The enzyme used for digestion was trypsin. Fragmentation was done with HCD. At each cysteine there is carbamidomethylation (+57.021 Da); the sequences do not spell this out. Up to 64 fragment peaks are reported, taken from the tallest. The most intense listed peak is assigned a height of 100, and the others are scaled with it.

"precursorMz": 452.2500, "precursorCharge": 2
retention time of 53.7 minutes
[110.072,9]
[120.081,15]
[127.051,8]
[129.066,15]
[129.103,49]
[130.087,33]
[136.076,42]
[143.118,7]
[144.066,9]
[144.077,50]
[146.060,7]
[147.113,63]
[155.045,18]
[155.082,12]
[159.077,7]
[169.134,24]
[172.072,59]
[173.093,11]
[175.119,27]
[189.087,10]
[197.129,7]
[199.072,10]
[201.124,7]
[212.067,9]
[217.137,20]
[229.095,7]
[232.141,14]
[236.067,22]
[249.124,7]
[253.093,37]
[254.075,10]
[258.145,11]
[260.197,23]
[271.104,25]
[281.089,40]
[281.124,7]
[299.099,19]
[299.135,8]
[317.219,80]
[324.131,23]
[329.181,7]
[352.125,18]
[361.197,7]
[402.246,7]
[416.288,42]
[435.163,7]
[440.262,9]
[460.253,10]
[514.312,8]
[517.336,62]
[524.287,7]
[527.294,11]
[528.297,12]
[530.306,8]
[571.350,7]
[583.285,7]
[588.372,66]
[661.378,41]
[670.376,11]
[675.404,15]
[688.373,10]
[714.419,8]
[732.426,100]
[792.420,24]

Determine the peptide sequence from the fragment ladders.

The precursor has m/z 452.2500 and charge 2+, which gives a neutral mass of 902.485 Da.

Reading from the C-terminal end, the y series starts at water plus a proton (19.018):
y1 147.113: +128.095 = K
y2 260.197: +113.084 = L/I
y3 317.219: +57.022 = G
y4 416.288: +99.069 = V
y5 517.336: +101.048 = T
y6 588.372: +71.036 = A
y7 675.404: +87.032 = S
y8 732.426: +57.022 = G
What remains between the final y ion and the whole peptide (MH+)? 171.07 = maybe G + N; order not shown

b series, reading in from the N-terminus, initial value a proton (1.007):
b? 172.072: +171.065 = maybe G + N; order not shown
b? 229.095: +57.023 = G

That gives [171.065]GSATVGLK; these steps do not settle the rest. L stands for leucine or isoleucine, which have the same mass.

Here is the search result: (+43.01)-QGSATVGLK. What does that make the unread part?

171.065: (+43.01)-Q, 171.064 by calculation
Its calculated mass is 902.482 Da, and the precursor gives 902.485.

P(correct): 0.99
Annotated peaks: y8 732.426, y3 317.219, y6 588.372, y1 147.113, y5 517.336, b1 172.072, a1 144.077, y1-H2O 129.103, y4 416.288, y1-NH3 130.087, y2 260.197, b3-NH3 299.099, y7 675.404, int. AT-H2O 155.082, int. TVG 258.145, int. AT 173.093, b2-NH3 212.067, y8-H2O 714.419, y6-NH3 571.350, b2 229.095, int. TV 201.124, int. ATVG 329.181, int. SA 159.077